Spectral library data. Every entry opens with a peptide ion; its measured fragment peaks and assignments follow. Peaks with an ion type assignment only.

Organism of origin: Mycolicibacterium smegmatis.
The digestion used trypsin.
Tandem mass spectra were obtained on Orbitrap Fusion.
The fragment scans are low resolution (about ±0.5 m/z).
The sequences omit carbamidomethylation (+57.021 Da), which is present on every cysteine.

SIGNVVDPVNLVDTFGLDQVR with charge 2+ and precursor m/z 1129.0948
(120.3, 10) [F immonium] (157.1, 15) [y1-H2O] (173.1, 72) [a2] (175.1, 47) [y1]
(183.1, 22) [b2-H2O] (201.2, 68) [b2] (240.2, 13) [b3-H2O] (258.1, 22) [b3]
(355.2, 31) [b4-NH3] (372.2, 63) [b4] (402.2, 68) [y3] (453.3, 60) [b5-H2O]
(454.3, 70) [b5-NH3] (471.3, 85) [b5] (517.3, 34) [y4] (552.3, 21) [b6-H2O]
(553.4, 26) [b6-NH3] (570.3, 27) [b6] (667.4, 18) [b7-H2O] (685.4, 14) [b7]
(687.4, 43) [y6] (834.4, 23) [y7] (935.6, 100) [y8] (936.6, 32) [y8 M+1]
(1050.6, 77) [y9] (1051.6, 29) [y9 M+1] (1149.6, 60) [y10] (1150.7, 21) [y10 M+1]
(1262.7, 47) [y11] (1263.8, 26) [y11 M+1] (1376.8, 47) [y12] (1377.8, 11) [y12 M+1]
(1573.0, 14) [y14]
Posterior probability: 99%

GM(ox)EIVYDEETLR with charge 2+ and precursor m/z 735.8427
(136.1, 22) [Y immonium] (157.1, 8) [y1-H2O] (175.1, 44) [y1] (187.1, 13) [b2-H2O]
(205.1, 58) [b2] (270.2, 44) [y2-H2O] (316.0, 16) [b3-H2O] (334.2, 75) [b3]
(389.2, 11) [y3] (447.3, 26) [b4] (518.3, 19) [y4 or a5] (647.4, 37) [y5]
(648.6, 15) [y5 M+1] (727.1, 55) [precursor-H2O++] (762.5, 23) [y6] (925.5, 96) [y7]
(926.5, 22) [y7 M+1] (1024.5, 100) [y8] (1025.6, 22) [y8 M+1] (1137.6, 35) [y9]
(1138.6, 12) [y9 M+1] (1183.6, 8) [b10] (1266.7, 26) [y10] (1267.8, 11) [y10 M+1]
Posterior probability: 99%

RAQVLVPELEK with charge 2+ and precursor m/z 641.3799
(129.1, 34) [a1 or y1-H2O] (130.1, 40) [y1-NH3] (147.1, 54) [y1] (258.1, 59) [y2-H2O]
(276.1, 16) [y2] (389.4, 23) [y3] (568.3, 34) [b5 or b10++] (615.4, 44) [y5]
(667.5, 100) [b6] (893.6, 83) [b8] (894.5, 25) [b8 M+1] (1006.6, 58) [b9]
(1135.7, 25) [b10]
Posterior probability: 98%

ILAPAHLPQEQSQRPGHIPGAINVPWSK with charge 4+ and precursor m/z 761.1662
(130.1, 10) [y1-NH3] (147.2, 6) [y1] (199.2, 49) [a2] (227.2, 43) [b2]
(234.2, 14) [y2] (298.2, 10) [b3] (377.2, 8) [b4-H2O] (420.2, 8) [y3]
(517.3, 60) [y4] (518.3, 19) [y4 M+1] (535.0, 100) [y10++] (603.3, 16) [b6]
(616.5, 10) [y5] (716.4, 19) [b7] (730.4, 11) [y6] (843.5, 14) [y7]
(931.3, 63) [b17++] (971.6, 21) [y9] (972.6, 12) [y9 M+1] (987.9, 37) [b18++]
(1068.7, 37) [y10] (1069.6, 14) [y10 M+1] (1115.2, 8) [y20++] (1163.9, 54) [y21++]
(1164.6, 16) [y11-NH3] (1220.4, 8) [y22++]
Posterior probability: 99%

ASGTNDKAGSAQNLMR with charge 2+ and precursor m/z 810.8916
(131.2, 3) [a2] (141.0, 6) [b2-H2O] (158.1, 4) [y1-NH3] (159.0, 9) [b2]
(175.1, 16) [y1] (198.1, 9) [b3-H2O] (216.2, 5) [b3] (299.1, 4) [b4-H2O]
(306.1, 6) [y2] (317.1, 5) [b4] (414.1, 5) [b5-NH3] (431.2, 6) [b5]
(516.2, 4) [y4-NH3] (528.2, 7) [b6-H2O] (533.4, 14) [y4] (538.5, 19) [y10++]
(546.1, 11) [b6] (653.0, 13) [y12++] (656.4, 5) [b7-H2O] (661.3, 17) [y5]
(674.2, 7) [b7] (727.4, 12) [b8-H2O] (732.3, 32) [y6] (745.4, 13) [b8]
(746.5, 7) [b8 M+1] (775.5, 17) [y15++] (802.0, 32) [precursor-H2O++] (802.7, 11) [precursor-NH3++]
(819.5, 14) [y7] (859.4, 5) [y8-NH3] (876.5, 93) [y8] (877.5, 15) [y8 M+1]
(889.5, 3) [b10] (947.5, 100) [y9] (948.5, 26) [y9 M+1] (1058.5, 4) [y10-NH3]
(1075.6, 25) [y10] (1076.6, 7) [y10 M+1] (1088.5, 2) [b12] (1190.6, 18) [y11]
(1191.6, 6) [y11 M+1] (1202.6, 2) [b13] (1304.7, 10) [y12] (1305.7, 5) [y12 M+1]
Posterior probability: 99%